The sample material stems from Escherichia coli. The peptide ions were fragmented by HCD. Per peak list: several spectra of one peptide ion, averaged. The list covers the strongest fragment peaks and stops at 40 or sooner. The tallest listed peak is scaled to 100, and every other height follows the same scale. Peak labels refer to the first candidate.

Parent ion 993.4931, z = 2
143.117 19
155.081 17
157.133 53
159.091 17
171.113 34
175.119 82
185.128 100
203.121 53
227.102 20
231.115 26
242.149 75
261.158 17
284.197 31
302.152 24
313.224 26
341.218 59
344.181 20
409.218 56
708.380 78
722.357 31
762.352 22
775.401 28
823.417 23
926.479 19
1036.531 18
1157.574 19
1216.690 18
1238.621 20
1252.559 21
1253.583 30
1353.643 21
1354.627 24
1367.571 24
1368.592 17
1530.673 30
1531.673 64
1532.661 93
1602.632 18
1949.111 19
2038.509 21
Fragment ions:
| m/z | ion |
|---|---|
| 175.119 | y1 +R |
| 409.218 | y3 +AY |
| 708.380 | y5 +WL |
| 823.417 | y6 +D |
| 1238.621 | y10 |
| 1353.643 | y11 +D |
| 185.128 | b2 +LA |
| 284.197 | b3 +V |
| 341.218 | b4 +G |
| 157.133 | a2 |
| 313.224 | a4 |
| 159.091 | immonium W |
| 1354.627 | y11 13C |
Assignment: LAVGL[+15.9949]YDGMNLDWLAYR
Reliability: high, 99%
Could also be: none found
PTMs: oxidation on L5 | Molecular formula: C91H136N22O26S | Intensity explained: 43% | Source protein: Tryptophanase (tnaA, P0A853) | Taxon: Escherichia coli | Residues the ladder does not order: L1-A2, L5-Y6, G8-L11, W13-L14, A15-Y16